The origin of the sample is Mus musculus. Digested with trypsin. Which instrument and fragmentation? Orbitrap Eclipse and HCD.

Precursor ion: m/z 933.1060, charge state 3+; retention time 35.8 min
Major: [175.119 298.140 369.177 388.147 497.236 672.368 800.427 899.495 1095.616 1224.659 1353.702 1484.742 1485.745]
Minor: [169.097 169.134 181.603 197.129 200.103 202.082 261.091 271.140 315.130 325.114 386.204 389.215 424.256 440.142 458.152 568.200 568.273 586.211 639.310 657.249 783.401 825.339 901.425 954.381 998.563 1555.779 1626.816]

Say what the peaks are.
y1 +R = 175.119, y3 +VD = 389.215, y6 +PSV = 672.368, y7 +Q = 800.427, y8 +V = 899.495, y9 +V = 998.563, y10 +P = 1095.616, y11 +E = 1224.659, y12 +E = 1353.702, y13 +M = 1484.742, y14 +A = 1555.779, y15 +A = 1626.816, b4 = 388.147, y7-NH3 = 783.401, b6-H2O = 586.211, b7-H2O = 657.249, b9-H2O = 825.339, b10-H2O = 954.381, internal AP = 169.097, internal PV-CO = 169.134, internal PV = 197.129, internal AQ = 200.103, internal SN = 202.082, internal ME = 261.091, internal AQA = 271.140, internal PAE = 298.140, internal APAE = 369.177, internal PVVQ = 424.256, internal PAEAQ = 497.236, internal PAEAQA = 568.273, y13 M+1 = 1485.745

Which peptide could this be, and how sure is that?
(ac)-SSNGTDAPAEAQAAMEEPVVQPSVVDR (confidence 99%)

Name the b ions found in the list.
b4.

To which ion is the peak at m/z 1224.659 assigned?
The m/z 1224.659 peak is y11, meaning the last 11 residues (EPVVQPSVVDR), charge 1+.

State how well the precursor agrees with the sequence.
The mass error is +3.2 ppm, as the calculated m/z is 933.1030.